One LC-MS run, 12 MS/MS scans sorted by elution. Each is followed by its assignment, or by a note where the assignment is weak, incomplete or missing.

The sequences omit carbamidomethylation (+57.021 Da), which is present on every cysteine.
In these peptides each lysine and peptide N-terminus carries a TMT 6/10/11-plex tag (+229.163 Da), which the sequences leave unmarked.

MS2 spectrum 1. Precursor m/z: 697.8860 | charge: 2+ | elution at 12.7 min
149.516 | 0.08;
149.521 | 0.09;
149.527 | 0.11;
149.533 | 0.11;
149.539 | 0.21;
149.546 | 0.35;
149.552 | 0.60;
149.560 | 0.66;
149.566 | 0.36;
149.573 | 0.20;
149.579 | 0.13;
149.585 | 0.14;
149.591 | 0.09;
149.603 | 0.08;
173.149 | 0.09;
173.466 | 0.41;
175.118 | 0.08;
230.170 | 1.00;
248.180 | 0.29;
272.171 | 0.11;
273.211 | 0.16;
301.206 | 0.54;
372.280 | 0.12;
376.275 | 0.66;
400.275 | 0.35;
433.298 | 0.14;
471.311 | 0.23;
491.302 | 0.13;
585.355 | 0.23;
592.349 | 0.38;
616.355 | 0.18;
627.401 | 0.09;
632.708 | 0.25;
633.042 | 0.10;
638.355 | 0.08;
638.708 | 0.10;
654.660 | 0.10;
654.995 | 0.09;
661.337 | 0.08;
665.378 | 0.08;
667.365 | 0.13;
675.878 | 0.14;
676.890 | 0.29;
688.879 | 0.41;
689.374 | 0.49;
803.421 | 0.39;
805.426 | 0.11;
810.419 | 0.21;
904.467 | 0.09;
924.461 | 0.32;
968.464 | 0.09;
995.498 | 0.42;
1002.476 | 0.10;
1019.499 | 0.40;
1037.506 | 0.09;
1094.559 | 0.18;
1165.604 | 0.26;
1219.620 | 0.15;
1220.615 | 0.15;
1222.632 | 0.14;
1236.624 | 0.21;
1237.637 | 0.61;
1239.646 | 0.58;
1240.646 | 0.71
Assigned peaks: 376.28 y1 +K, 491.30 y2 +D, 592.35 y3 +T, 810.42 y4 +W(+31.99), 924.46 y5 +N, 995.50 y6 +A, 1094.56 y7 +V, 301.21 b1 +A, 400.28 b2 +V, 471.31 b3 +A, 585.36 b4 +N, 803.42 b5 +W(+31.99), 904.47 b6 +T, 1019.50 b7 +D, 1002.48 b7-NH3, 273.21 a1, 372.28 a2, 688.88 prec-H2O++, 689.37 prec-NH3++, 230.17 cleaved tag
Best match: AVANW(+31.99)TDK (confidence 90%)
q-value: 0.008
From protein: pyridoxal 5'-phosphate synthase (glutamine hydrolyzing) (CTHT_0037170, G0S7V9)
Position in protein: 272-279

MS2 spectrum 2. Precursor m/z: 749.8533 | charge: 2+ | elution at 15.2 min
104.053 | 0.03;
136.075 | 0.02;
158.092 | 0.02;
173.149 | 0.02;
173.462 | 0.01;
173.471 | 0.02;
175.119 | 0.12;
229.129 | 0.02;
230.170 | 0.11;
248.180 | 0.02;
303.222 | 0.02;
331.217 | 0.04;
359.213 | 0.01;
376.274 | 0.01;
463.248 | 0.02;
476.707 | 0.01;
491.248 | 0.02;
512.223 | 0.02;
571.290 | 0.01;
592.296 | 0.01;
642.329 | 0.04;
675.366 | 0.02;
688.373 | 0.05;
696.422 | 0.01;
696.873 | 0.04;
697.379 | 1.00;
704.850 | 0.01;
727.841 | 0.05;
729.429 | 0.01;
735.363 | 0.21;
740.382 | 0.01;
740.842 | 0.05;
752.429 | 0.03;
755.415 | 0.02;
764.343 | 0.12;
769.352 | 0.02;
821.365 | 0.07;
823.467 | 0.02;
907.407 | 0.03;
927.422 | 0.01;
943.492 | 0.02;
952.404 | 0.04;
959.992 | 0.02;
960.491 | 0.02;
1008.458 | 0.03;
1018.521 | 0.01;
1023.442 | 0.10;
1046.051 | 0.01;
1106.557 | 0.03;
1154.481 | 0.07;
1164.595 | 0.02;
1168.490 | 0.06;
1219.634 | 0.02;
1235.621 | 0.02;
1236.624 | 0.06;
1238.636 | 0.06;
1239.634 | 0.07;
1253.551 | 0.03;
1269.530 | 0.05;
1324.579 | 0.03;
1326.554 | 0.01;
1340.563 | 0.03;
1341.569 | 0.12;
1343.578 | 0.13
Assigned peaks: 175.12 y1 +R, 735.36 y7, 907.41 y9 +GD, 1008.46 y10 +T, 1168.49 y11 +C, 331.22 b1 +T, 491.25 b2 +C, 592.30 b3 +T, 764.34 b5 +GD, 821.37 b6 +G, 952.40 b7 +M, 1023.44 b8 +A, 1154.48 b9 +M, 1253.55 b10 +V, 1324.58 b11 +A, 158.09 y1-NH3, 229.13 y2-NH3, 303.22 a1, 463.25 a2, 740.84 prec-H2O++, 104.05 Imm-M, 230.17 cleaved tag
Best match: TCTGDGMAMVAR (confidence 99%)
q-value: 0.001
From protein: Succinate dehydrogenase [ubiquinone] flavoprotein subunit, mitochondrial (CTHT_0057970, G0SCP6)
Position in protein: 272-283

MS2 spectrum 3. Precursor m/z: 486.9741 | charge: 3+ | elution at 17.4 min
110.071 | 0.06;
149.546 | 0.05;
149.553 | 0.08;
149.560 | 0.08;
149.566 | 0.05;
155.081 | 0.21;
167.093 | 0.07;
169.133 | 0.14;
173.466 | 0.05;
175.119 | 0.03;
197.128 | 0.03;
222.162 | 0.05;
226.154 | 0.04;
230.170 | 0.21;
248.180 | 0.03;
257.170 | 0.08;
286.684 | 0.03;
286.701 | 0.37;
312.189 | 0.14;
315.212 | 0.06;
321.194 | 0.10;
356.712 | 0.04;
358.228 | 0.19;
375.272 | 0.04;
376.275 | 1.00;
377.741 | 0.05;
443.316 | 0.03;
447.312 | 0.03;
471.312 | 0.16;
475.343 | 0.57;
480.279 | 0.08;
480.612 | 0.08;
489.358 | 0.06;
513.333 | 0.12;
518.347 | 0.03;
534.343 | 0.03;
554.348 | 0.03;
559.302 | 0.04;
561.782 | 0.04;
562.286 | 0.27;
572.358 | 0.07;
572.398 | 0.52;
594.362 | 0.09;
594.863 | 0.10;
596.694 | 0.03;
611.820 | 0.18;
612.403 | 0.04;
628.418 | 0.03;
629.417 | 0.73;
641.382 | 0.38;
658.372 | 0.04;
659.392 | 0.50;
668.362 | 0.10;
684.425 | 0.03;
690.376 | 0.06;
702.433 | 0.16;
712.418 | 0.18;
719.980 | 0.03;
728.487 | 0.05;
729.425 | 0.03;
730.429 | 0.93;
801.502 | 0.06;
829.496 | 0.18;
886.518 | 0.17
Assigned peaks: 376.28 y1 +K, 475.34 y2 +V, 572.40 y3 +P, 286.70 y3++, 629.42 y4 +G, 315.21 y4++, 728.49 y5 +V, 358.23 b1 +Q, 471.31 b2 +I, 572.36 b3 +T, 659.39 b4 +S, 730.43 b5 +A, 829.50 b6 +V, 886.52 b7 +G, 554.35 b3-H2O, 641.38 b4-H2O, 712.42 b5-H2O, 443.32 a2, 702.43 a5, 801.50 a6, 155.08 internal GP, 169.13 internal PV-CO, 197.13 internal PV, 230.17 cleaved tag
Best match: QITSAVGPVK via the M+1 peak (confidence 99%)
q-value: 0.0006
From protein: Nucleoporin POM34 (POM34, G0S7R3)
Position in protein: 17-26

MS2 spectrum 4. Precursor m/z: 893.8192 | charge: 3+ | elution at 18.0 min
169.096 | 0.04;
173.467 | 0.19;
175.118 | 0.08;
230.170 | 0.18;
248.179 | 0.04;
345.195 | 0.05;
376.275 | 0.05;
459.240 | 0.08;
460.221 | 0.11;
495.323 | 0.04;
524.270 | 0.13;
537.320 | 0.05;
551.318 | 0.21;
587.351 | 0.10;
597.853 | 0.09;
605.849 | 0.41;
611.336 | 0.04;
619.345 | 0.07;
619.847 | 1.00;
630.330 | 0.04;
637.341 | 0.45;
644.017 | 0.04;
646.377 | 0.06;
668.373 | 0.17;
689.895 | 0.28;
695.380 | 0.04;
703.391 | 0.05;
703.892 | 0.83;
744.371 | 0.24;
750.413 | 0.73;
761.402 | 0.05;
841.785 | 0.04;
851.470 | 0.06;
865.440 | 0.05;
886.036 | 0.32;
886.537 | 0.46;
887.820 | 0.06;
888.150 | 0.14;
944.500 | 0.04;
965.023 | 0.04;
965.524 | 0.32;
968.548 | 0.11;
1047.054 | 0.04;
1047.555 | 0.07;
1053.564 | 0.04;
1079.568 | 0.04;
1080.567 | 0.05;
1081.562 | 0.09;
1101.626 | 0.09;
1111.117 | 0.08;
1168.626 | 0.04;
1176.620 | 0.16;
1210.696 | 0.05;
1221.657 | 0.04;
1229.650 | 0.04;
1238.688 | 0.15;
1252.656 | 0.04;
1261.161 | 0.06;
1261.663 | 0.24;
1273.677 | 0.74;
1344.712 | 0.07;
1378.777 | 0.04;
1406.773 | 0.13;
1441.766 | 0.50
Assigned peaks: 175.12 y1 +R, 587.35 y5, 750.41 y6 +Y, 865.44 y7 +D, 1079.57 y9 +TI, 1176.62 y10 +P, 1273.68 y11 +P, 637.34 y11++, 1344.71 y12 +A, 1441.77 y13 +P, 968.55 y15++ +KH, 345.20 b1 +N(+0.98), 460.22 b2 +D, 630.33 b4 +AV, 744.37 b5 +N, 1101.63 b6 +K, 551.32 b6++, 1238.69 b7 +H, 619.85 b7++, 668.37 b8++ +P, 1406.77 b9 +A, 703.89 b9++, 851.47 b12++ +PPT, 965.52 b14++ +ID, 1047.05 b15++ +Y, 1221.66 b7-NH3, 611.34 b7-NH3++, 695.38 b9-NH3++, 1210.70 a7, 1378.78 a9, 887.82 prec-H2O+++, 888.15 prec-NH3+++, 169.10 internal PA, 495.32 internal KH, 524.27 internal PPTID, 230.17 cleaved tag, 1047.56 b15++ 13C, 1080.57 y9 13C
Best match: N(+0.98)DAVNKHPAPPTIDYPLTTR (confidence 65%) / NDAVN(+0.98)KHPAPPTIDYPLTTR (confidence 30%)
The peaks do not settle the modification site.
From protein: Uncharacterized protein (CTHT_0013550, G0S1G8)
Position in protein: 8-27

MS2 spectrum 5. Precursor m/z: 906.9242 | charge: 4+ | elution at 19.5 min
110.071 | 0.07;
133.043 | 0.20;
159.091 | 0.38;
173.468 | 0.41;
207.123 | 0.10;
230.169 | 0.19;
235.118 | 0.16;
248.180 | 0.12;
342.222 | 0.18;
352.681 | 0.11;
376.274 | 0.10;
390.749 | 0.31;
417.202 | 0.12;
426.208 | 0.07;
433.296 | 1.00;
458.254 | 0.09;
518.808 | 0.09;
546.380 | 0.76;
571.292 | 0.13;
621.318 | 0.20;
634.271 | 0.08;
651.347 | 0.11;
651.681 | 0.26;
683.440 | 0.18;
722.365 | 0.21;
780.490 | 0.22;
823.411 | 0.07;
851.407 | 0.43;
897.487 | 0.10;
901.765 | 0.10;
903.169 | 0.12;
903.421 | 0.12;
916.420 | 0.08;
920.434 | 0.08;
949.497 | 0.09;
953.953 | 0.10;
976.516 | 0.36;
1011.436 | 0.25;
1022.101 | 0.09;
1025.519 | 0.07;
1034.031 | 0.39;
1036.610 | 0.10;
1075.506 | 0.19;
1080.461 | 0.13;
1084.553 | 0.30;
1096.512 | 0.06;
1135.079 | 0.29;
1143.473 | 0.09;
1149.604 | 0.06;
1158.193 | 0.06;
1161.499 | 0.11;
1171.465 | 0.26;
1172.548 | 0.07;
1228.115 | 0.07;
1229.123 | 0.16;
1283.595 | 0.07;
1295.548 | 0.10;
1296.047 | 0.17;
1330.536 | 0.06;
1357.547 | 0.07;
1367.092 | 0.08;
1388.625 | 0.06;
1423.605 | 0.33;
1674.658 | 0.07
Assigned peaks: 376.27 y1 +K, 433.30 y2 +G, 546.38 y3 +I, 683.44 y4 +H, 342.22 y4++, 780.49 y5 +P, 390.75 y5++, 1036.61 y8 +AAN, 518.81 y8++, 897.49 y15++, 976.52 y17++ +GT, 651.35 y17+++, 458.25 b3 +GGN, 621.32 b4 +Y, 722.37 b5 +T, 851.41 b6 +E, 1011.44 b7 +C, 1171.47 b8 +C, 1357.55 b9 +W, 823.41 a6, 1143.47 a8, 207.12 internal PH-CO, 235.12 internal PH, 426.21 internal RPGD, 110.07 Imm-H, 133.04 Imm-C(cam), 159.09 Imm-W, 230.17 cleaved tag
Best match: GGNYTECCWTTNGTGQFRPGDAANPHIGK (confidence 90%)
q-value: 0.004
From protein: ATP phosphoribosyltransferase (CTHT_0031930, G0S4W7)
Position in protein: 36-64

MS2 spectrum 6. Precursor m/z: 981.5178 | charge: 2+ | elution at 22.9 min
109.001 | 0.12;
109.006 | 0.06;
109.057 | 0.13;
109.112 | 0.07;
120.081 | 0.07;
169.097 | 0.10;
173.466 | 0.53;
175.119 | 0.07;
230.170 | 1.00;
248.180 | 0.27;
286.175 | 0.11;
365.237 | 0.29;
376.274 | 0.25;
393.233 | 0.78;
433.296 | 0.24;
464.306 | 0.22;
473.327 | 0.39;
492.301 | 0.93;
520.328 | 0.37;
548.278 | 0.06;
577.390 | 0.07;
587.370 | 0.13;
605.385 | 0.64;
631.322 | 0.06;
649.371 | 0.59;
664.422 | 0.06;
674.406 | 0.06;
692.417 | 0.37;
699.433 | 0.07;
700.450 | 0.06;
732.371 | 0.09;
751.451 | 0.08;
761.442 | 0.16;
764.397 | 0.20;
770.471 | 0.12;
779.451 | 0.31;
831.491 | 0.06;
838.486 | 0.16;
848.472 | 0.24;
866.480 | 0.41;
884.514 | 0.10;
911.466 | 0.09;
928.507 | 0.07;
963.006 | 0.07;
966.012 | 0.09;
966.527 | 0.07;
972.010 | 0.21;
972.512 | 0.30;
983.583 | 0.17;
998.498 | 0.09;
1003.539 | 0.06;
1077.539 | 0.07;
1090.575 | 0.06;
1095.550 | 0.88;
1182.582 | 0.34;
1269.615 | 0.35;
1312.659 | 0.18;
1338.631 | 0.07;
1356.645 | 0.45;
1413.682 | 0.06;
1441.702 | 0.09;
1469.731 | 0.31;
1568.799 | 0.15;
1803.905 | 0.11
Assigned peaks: 376.27 y1 +K, 433.30 y2 +G, 520.33 y3 +S, 649.37 y4 +E, 764.40 y5 +D, 911.47 y6 +F, 998.50 y7 +S, 1095.55 y8 +P, 548.28 y8++, 1182.58 y9 +S, 1269.62 y10 +S, 1356.65 y11 +S, 1469.73 y12 +L, 1568.80 y13 +V, 393.23 b1 +Y, 492.30 b2 +V, 605.39 b3 +L, 692.42 b4 +S, 779.45 b5 +S, 866.48 b6 +S, 1312.66 b10, 1441.70 b11 +E, 1077.54 y8-H2O, 1338.63 y11-H2O, 587.37 b3-H2O, 674.41 b4-H2O, 761.44 b5-H2O, 848.47 b6-H2O, 365.24 a1, 464.31 a2, 577.39 a3, 664.42 a4, 751.45 a5, 838.49 a6, 972.01 prec-H2O++, 120.08 Imm-F, 230.17 cleaved tag, 972.51 prec-H2O++ 13C
Best match: YVLSSSPSFDESGK via the M+1 peak (confidence 99%)
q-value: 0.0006
From protein: UDP-glucose-glycoprotein glucosyltransferase-like protein (CTHT_0048990, G0SB58)
Position in protein: 962-975

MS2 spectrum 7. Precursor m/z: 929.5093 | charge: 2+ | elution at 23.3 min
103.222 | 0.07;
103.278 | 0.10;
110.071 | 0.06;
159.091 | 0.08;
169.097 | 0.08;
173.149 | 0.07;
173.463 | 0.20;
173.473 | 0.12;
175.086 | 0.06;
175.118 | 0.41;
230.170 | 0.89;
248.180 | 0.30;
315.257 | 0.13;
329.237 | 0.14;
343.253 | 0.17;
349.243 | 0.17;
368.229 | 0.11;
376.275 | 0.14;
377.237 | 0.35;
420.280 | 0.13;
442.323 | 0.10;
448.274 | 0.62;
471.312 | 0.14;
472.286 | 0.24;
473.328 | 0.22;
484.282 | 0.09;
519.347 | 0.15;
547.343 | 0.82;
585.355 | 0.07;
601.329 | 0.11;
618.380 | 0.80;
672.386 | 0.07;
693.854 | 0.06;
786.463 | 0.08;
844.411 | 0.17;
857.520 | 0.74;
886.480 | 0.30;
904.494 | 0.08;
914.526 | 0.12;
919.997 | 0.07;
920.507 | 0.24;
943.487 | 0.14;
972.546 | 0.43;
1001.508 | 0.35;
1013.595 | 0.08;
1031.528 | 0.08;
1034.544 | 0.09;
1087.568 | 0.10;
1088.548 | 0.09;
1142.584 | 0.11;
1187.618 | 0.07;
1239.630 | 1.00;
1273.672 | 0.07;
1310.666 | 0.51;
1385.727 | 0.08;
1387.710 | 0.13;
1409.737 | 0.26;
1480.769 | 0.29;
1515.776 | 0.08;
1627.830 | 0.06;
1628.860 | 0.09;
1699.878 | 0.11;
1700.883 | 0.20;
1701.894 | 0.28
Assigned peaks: 175.12 y1 +R, 472.29 y4 +SPL, 601.33 y5 +E, 844.41 y8 +GGE, 943.49 y9 +V, 1142.58 y11 +AQ, 1239.63 y12 +P, 1310.67 y13 +A, 1409.74 y14 +V, 1480.77 y15 +A, 377.24 b1 +F, 448.27 b2 +A, 547.34 b3 +V, 618.38 b4 +A, 786.46 b6 +PA, 914.53 b7 +Q, 1013.60 b8 +V, 1385.73 b12, 368.23 y3-NH3, 349.24 a1, 420.28 a2, 519.35 a3, 920.00 prec-H2O++, 169.10 internal AP, 230.17 cleaved tag, 920.51 prec-H2O++ 13C
Best match: FAVAPAQVGGEESPLR via the M+1 peak (confidence 99%)
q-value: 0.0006
From protein: Putative rab guanyl-nucleotide exchange factor (CTHT_0000130, G0RXR6)
Position in protein: 1163-1178

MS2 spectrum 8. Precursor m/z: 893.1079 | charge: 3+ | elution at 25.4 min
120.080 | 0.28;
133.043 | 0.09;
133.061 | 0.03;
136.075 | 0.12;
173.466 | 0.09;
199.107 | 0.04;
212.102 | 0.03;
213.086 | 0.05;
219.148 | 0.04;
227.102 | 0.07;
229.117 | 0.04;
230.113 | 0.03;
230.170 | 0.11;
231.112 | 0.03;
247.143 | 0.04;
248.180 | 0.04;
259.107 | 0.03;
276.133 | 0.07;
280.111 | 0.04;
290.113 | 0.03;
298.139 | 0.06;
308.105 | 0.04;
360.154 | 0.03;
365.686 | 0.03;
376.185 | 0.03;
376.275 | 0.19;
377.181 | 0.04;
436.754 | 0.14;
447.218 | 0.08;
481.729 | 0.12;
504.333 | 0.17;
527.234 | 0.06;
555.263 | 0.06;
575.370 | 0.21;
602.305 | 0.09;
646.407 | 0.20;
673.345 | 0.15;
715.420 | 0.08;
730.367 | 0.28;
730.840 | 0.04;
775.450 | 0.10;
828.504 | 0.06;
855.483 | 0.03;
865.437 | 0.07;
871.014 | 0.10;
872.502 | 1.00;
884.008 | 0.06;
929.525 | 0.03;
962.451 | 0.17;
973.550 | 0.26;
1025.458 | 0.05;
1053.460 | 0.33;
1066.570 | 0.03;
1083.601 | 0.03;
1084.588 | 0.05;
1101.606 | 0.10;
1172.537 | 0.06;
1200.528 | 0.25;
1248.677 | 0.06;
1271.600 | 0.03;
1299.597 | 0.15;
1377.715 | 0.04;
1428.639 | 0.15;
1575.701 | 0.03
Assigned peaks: 376.28 y1 +K, 504.33 y2 +Q, 575.37 y3 +A, 646.41 y4 +A, 775.45 y5 +E, 872.50 y6 +P, 436.75 y6++, 973.55 y7 +T, 1101.61 y8 +Q, 1248.68 y9 +F, 1377.72 y10 +E, 602.31 b4, 673.35 b5 +A, 730.37 b6 +G, 1053.46 b8 +YC, 1200.53 b9 +F, 1299.60 b10 +V, 1428.64 b11 +E, 1575.70 b12 +F, 855.48 y6-NH3, 1083.60 y8-H2O, 1084.59 y8-NH3, 1172.54 a9, 1271.60 a10, 199.11 internal TP, 212.10 internal QT-H2O, 219.15 internal FV-CO, 227.10 internal PE, 229.12 internal VE, 230.11 internal QT, 247.14 internal FV, 276.13 internal FQ, 280.11 internal CF-CO, 298.14 internal PEA, 308.11 internal CF, 376.19 internal FVE, 377.18 internal FQT, 120.08 Imm-F, 133.04 Imm-C(cam), 136.08 Imm-Y, 230.17 cleaved tag
Best match: NSGNAGYCFVEFQTPEAAQK via the M+1 peak (confidence 99%)
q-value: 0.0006
From protein: RRM domain-containing protein (CTHT_0055850, G0SC42)
Position in protein: 78-97

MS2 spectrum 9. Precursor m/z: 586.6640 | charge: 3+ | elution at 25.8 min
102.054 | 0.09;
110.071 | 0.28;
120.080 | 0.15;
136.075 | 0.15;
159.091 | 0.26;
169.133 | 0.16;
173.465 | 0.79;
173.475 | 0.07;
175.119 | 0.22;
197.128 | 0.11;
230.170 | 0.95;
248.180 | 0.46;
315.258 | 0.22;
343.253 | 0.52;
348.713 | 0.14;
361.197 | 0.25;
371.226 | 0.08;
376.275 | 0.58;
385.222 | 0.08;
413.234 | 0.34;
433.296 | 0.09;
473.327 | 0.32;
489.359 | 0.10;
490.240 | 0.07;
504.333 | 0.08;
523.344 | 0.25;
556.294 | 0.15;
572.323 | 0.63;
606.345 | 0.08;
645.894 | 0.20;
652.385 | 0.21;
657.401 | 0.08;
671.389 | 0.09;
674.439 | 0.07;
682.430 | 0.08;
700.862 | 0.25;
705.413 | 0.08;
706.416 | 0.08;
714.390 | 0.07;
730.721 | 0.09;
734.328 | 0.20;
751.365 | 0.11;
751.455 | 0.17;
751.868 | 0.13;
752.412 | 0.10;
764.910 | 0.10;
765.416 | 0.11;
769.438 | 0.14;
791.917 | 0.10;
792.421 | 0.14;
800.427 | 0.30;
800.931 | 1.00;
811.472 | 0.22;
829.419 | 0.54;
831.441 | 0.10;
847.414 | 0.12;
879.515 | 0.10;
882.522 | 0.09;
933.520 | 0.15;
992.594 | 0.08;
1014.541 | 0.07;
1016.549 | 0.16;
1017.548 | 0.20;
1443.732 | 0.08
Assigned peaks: 376.28 y1 +K, 504.33 y2 +Q, 674.44 y4 +GL, 413.23 y5++ +E(+21.98), 714.39 y10++, 606.35 b3 +TFQ, 705.41 b4 +V, 933.52 b6 +VE, 102.05 Imm-E, 120.08 Imm-F, 230.17 cleaved tag
Best match: TFQVVEEGLQK + a sodium ion in place of a proton (+21.982 Da) (site open) (confidence 40%)

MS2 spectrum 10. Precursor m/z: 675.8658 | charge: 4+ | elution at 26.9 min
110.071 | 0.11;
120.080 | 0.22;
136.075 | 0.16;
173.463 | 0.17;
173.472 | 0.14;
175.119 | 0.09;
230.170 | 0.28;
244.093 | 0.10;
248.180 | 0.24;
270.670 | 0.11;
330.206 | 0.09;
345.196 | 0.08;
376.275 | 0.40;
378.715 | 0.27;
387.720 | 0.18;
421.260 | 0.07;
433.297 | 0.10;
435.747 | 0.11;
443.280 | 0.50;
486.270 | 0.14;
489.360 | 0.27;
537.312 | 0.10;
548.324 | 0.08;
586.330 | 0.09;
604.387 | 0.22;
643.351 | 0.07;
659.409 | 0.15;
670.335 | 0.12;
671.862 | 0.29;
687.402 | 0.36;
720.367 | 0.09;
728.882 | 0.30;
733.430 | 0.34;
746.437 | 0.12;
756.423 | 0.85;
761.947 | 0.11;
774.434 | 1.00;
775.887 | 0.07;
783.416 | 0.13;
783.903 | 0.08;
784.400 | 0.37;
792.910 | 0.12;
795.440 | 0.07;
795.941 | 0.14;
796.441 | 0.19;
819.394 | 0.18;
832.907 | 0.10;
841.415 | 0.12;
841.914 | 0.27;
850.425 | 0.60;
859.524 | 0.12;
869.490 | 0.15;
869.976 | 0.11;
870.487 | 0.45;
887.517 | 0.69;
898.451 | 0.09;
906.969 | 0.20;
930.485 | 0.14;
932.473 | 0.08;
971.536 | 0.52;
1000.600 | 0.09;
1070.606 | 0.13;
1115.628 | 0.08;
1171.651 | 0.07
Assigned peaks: 376.28 y1 +K, 489.36 y2 +L, 604.39 y3 +D, 733.43 y4 +E, 870.49 y5 +H, 435.75 y5++, 971.54 y6 +T, 486.27 y6++, 1070.61 y7 +V, 1171.65 y8 +T, 586.33 y8++, 643.35 y9++ +N, 671.86 y10++ +G, 728.88 y11++ +N, 792.91 y12++ +Q, 850.43 y13++ +D, 906.97 y14++ +I, 443.28 b3 +VGG, 687.40 b5 +PF, 774.43 b6 +S, 887.52 b7 +L, 1000.60 b8 +I, 1115.63 b9 +D, 720.37 y11-NH3++, 783.90 y12-H2O++, 784.40 y12-NH3++, 841.42 y13-H2O++, 841.91 y13-NH3++, 898.45 y14-NH3++, 756.42 b6-H2O, 659.41 a5, 746.44 a6, 859.52 a7, 244.09 internal DQ, 110.07 Imm-H, 120.08 Imm-F, 230.17 cleaved tag
Best match: VGGPFSLIDQNGNTVTHEDLK via the M+1 peak (confidence 99%)
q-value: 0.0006
From protein: Cytochrome c oxidase-like protein (CTHT_0014210, G0S1N2)
Position in protein: 118-138

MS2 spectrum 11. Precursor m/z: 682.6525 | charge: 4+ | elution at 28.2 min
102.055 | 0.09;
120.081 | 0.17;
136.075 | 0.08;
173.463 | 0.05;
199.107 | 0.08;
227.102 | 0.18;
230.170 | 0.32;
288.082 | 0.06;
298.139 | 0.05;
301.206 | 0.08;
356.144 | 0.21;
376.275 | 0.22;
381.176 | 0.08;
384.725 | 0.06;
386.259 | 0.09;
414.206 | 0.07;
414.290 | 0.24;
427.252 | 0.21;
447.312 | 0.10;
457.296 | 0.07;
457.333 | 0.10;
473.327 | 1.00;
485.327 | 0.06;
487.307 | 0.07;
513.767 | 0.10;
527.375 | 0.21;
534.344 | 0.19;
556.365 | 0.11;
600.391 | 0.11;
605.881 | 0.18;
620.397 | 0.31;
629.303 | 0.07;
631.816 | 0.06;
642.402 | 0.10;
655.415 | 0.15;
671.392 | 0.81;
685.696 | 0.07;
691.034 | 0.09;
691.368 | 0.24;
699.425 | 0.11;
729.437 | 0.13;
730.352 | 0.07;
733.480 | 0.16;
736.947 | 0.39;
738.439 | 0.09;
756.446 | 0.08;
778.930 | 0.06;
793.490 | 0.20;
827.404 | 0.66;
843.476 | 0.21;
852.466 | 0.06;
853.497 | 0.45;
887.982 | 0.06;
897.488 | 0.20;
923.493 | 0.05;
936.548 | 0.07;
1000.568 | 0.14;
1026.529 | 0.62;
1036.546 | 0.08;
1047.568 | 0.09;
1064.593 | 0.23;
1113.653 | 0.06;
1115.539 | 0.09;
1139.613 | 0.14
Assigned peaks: 376.28 y1 +K, 473.33 y2 +P, 756.45 y5 +PAD, 853.50 y6 +P, 427.25 y6++, 605.88 y7++ +K, 655.42 y8++ +V, 736.95 y9++ +Y, 793.49 y10++ +L, 457.30 b2 +VQ, 556.37 b3 +V, 671.39 b4 +D, 897.49 b6 +PE, 1026.53 b7 +E, 1139.61 b8 +I, 936.55 b12++, 738.44 y5-H2O, 199.11 internal PE-CO, 227.10 internal PE, 356.14 internal PEE, 381.18 internal PPAD, 457.33 internal VK, 620.40 internal YVK, 733.48 internal LYVK, 102.06 Imm-E, 136.08 Imm-Y, 230.17 cleaved tag
Best match: VQVDPEEILYVKPPADPK via the M+3 peak (confidence 99%)
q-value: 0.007
From protein: Putative tRNA-binding protein (CTHT_0035530, G0S6Y9)
Position in protein: 109-126

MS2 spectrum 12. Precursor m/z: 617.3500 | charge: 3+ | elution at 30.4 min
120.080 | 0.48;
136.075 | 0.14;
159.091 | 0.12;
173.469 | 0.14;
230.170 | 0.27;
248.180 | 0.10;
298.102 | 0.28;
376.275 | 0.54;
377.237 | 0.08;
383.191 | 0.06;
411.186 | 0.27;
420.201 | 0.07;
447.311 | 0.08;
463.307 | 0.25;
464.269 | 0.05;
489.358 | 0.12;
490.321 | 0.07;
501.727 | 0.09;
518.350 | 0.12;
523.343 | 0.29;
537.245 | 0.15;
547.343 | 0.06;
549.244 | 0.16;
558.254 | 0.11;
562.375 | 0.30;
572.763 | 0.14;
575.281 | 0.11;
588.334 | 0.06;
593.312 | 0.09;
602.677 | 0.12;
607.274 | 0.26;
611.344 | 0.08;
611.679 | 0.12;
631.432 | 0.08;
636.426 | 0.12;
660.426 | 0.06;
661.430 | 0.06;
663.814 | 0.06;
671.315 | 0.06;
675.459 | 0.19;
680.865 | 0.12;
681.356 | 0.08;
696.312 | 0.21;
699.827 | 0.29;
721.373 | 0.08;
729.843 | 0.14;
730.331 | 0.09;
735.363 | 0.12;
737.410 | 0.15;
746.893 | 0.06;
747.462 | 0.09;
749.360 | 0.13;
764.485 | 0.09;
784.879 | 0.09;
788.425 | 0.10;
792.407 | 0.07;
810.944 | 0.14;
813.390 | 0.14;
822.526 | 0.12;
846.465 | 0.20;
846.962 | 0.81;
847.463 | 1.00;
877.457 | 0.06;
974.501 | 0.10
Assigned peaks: 376.28 y1 +K, 489.36 y2 +I, 680.87 y10++, 737.41 y11++ +L, 377.24 b1 +F, 490.32 b2 +L, 547.34 b3 +G, 660.43 b4 +L, 611.34 prec-H2O+++, 611.68 prec-NH3+++, 120.08 Imm-F, 136.08 Imm-Y, 230.17 cleaved tag
Best match: FLGLTGTYEQIK + a sodium ion in place of a proton (+21.982 Da) (site open) (confidence 45%)

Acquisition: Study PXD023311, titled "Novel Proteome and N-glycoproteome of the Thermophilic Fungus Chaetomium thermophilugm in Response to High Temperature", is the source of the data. The sample analysed here came from Thermochaetoides thermophila. Conditions of this sample: strain: CGMCC 3.17990; material: mycelium; medium: CCM medium; time: 3 days growth; temperature: 30, 50 and 55 °C mixed in one TMT set; fraction: 1. Digestion of the proteins employed trypsin. Fragmentation was carried out by HCD, with Q Exactive Plus as the instrument.